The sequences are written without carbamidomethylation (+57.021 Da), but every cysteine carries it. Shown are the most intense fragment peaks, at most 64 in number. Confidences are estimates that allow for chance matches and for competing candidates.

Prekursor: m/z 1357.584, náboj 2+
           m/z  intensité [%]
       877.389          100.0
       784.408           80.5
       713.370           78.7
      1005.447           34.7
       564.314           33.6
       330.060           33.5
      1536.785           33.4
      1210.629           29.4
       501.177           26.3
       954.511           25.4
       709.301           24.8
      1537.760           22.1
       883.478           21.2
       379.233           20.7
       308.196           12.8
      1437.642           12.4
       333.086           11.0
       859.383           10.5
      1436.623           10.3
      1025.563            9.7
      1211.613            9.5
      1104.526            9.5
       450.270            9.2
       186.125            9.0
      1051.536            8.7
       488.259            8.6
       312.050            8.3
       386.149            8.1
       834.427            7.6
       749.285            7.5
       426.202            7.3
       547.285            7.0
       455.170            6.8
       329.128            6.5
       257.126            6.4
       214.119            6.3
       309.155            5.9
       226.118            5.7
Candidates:
1. NVGSFDNSDENVGSGMVGAPACGDVMK 0.60
2. none of these 0.40
Labelled peaks:
* 877.389 = y(8)
* 1005.447 = y(10)
* 501.177 = int. PACGD
* 709.301 = y(6)
* 333.086 = int. CGD
* 859.383 = y(8)-H2O
* 1436.623 = y(15)
* 1104.526 = y(11)
* 186.125 = a(2)
* 386.149 = int. PACG
* 329.128 = int. PAC
* 214.119 = b(2)
* 226.118 = int. GAP

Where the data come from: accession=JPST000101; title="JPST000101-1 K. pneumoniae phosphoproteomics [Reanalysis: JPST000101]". In terms of species, the sample is from Klebsiella pneumoniae. Sample details: extract: phosphopeptide enrichment. Proteins were cut into peptides with trypsin. The data come from TripleTOF 5600.